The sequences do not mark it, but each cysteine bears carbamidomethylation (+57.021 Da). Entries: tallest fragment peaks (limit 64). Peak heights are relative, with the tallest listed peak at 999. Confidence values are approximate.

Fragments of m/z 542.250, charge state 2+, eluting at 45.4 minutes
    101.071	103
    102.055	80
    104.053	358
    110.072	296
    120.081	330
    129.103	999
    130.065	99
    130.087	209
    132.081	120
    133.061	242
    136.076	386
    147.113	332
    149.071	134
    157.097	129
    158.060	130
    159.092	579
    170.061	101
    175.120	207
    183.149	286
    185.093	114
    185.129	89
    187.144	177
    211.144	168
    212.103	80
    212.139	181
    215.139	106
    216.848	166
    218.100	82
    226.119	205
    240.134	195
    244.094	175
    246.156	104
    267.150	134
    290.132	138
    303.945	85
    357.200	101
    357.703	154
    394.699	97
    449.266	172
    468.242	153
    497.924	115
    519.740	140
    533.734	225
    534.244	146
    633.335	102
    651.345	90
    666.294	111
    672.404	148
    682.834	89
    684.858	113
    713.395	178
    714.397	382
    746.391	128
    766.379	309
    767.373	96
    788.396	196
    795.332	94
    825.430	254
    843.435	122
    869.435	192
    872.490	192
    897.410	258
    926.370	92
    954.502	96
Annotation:
147.113 y1
651.345 y5
766.379 y6
897.410 y7
129.103 y1-H2O
130.087 y1-NH3
633.335 y5-H2O
290.132 a2
533.734 precursor-NH3^2+
104.053 imm(M)
120.081 imm(F)
159.092 imm(W)
Proposed peptide: WMDKNFDK [0.99]
PTMs: none
Chemical formula: C49H70N12O14S
Theoretical neutral mass: 1082.4855 Da
Bonds covered: 4 of 7
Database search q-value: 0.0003
Protein match: Endoplasmic reticulum aminopeptidase 1 (Erap1, Q9EQH2)
Location: 910-917
Species: Mus musculus
Neutral mass: 1082.485 Da
Order not shown by the fragments: K4-D7

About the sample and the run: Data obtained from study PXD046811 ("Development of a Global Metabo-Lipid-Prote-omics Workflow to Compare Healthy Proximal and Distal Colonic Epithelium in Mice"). The sample analysed here came from Mus musculus. Recorded for this sample: genotype: wild type; health: healthy. Digestion enzyme: trypsin. Mass spectrometer: Q Exactive HF-X. Fragmentation method: HCD.